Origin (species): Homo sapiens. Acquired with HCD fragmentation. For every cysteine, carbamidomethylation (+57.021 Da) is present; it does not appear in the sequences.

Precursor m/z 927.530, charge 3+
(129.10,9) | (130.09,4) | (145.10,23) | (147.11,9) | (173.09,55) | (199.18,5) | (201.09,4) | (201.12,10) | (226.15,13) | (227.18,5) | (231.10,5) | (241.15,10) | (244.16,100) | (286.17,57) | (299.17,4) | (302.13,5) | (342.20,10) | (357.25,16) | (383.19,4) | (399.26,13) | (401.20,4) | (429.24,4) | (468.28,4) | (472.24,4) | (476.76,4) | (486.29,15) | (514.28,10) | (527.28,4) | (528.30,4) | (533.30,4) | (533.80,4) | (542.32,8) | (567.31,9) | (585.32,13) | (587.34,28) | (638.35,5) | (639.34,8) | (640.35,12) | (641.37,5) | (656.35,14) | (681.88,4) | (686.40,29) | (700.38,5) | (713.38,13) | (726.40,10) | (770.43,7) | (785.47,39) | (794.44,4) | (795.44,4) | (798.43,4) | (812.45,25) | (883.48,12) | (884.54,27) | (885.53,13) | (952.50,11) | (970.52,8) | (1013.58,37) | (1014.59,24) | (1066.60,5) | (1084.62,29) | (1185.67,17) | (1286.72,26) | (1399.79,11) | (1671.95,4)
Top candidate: (+43.01)-VRTALLDAAGVASLLTTAEVVVTEIPK
Certainty: firm
Molecular formula: C123H214N32O40; Bonds covered: 15 of 26; Source protein: 60 kDa heat shock protein, mitochondrial (HSPD1, P10809); Measured neutral mass: 2779.568 Da
Assignments: 147.11: y1 | 244.16: y2 | 357.25: y3 | 486.29: y4 | 587.34: y5 | 686.40: y6 | 785.47: y7 | 884.54: y8 | 1013.58: y9 | 1084.62: y10 | 1185.67: y11 | 1286.72: y12 | 1399.79: y13 | 812.45: b7 | 883.48: b8 | 129.10: y1-H2O | 130.09: y1-NH3 | 226.15: y2-H2O | 468.28: y4-H2O | 1066.60: y10-H2O | 794.44: b7-H2O | 795.44: b7-NH3 | 145.10: int TA-CO | 173.09: int TA | 199.18: int LL-CO | 201.09: int AE | 201.12: int SL | 227.18: int LL | 231.10: int TE | 286.17: int TAL | 299.17: int AAGV | 302.13: int TAE | 342.20: int LLD | 399.26: int TALL | 401.20: int TAEV | 429.24: int VVTE